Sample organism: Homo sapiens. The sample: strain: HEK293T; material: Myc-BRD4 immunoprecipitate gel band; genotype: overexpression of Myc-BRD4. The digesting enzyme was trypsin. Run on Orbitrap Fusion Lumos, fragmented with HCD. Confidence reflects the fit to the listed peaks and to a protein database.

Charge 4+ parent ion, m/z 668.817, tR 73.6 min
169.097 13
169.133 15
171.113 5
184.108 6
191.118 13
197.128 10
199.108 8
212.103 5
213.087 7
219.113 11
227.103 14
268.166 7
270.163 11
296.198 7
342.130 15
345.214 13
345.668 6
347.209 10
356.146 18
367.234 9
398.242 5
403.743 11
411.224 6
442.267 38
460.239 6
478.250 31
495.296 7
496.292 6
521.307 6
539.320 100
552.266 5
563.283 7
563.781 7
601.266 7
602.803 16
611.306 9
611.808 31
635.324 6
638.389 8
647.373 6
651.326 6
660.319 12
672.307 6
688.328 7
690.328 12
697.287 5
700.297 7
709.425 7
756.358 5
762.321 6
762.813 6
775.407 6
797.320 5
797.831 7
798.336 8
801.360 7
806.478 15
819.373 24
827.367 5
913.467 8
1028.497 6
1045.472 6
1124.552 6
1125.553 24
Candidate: FAKMPDEPEEPVVAVSSPAVPPPTK with an iron(III) ion in place of three protons (+52.911 Da) (unlocalised) (0.90)
Protein: Bromodomain-containing protein 4 (BRD4, O60885)
Measured neutral mass: 2671.239 Da
Interpreted peaks:
169.097 13 internal-PA
169.133 15 internal-PV-CO
171.113 5 internal-VA
184.108 6 ?
191.118 13 a2
197.128 10 internal-PV
199.108 8 internal-PT
212.103 5 ?
213.087 7 internal-PD
219.113 11 b2
227.103 14 internal-EP
268.166 7 internal-PAV
270.163 11 y5++
296.198 7 internal-PVV
342.130 15 internal-PDE
345.214 13 y3
345.668 6 b6++
347.209 10 b3
356.146 18 internal-EPE
367.234 9 internal-PVVA
398.242 5 ?
403.743 11 y8++
411.224 6 ?
442.267 38 y4
460.239 6 b4-H2O
478.250 31 b4
495.296 7 ?
496.292 6 ?
521.307 6 y5-H2O
539.320 100 y5
552.266 5 ?
563.283 7 ?
563.781 7 ?
601.266 7 ?
602.803 16 ?
611.306 9 ?
611.808 31 ?
635.324 6 ?
638.389 8 y6
647.373 6 ?
651.326 6 ?
660.319 12 ?
672.307 6 ?
688.328 7 ?
690.328 12 b6
697.287 5 ?
700.297 7 ?
709.425 7 y7
756.358 5 ?
762.321 6 ?
762.813 6 ?
775.407 6 ?
797.320 5 ?
797.831 7 ?
798.336 8 ?
801.360 7 b7-H2O
806.478 15 y8
819.373 24 b7
827.367 5 ?
913.467 8 ?
1028.497 6 ?
1045.472 6 b9
1124.552 6 ?
1125.553 24 ?